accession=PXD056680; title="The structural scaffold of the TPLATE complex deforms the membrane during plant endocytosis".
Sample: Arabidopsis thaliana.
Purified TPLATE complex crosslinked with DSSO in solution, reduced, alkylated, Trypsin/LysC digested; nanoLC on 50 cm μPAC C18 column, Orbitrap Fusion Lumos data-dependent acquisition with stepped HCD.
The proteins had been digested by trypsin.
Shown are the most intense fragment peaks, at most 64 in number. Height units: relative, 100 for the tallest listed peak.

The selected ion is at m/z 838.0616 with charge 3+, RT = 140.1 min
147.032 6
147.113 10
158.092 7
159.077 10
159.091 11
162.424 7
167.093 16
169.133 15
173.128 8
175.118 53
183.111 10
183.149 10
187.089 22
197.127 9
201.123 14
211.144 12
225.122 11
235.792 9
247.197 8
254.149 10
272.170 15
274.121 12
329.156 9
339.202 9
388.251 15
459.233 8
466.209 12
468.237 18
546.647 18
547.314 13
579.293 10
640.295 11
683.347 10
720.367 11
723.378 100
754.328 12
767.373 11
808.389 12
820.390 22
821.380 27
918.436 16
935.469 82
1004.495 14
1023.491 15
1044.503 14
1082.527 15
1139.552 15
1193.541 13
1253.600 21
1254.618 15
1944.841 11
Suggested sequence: GADSLENWLC[Carbamidomethyl]INGFPATSIHGD[Dehydrated]R - weak, 40% or none of these - weak, 60%
Peak labels: 175.118 -> y(1), 329.156 -> y(3), 466.209 -> y(4), 579.293 -> y(5), 767.373 -> y(7), 935.469 -> y(9), 468.237 -> y(9) 2+, 1082.527 -> y(10), 1139.552 -> y(11), 1253.600 -> y(12), 820.390 -> y(15) 2+, 158.092 -> y(1)-NH3, 821.380 -> y(8)-NH3, 918.436 -> y(9)-NH3, 459.233 -> y(9)-H2O 2+, 159.091 -> imm(W)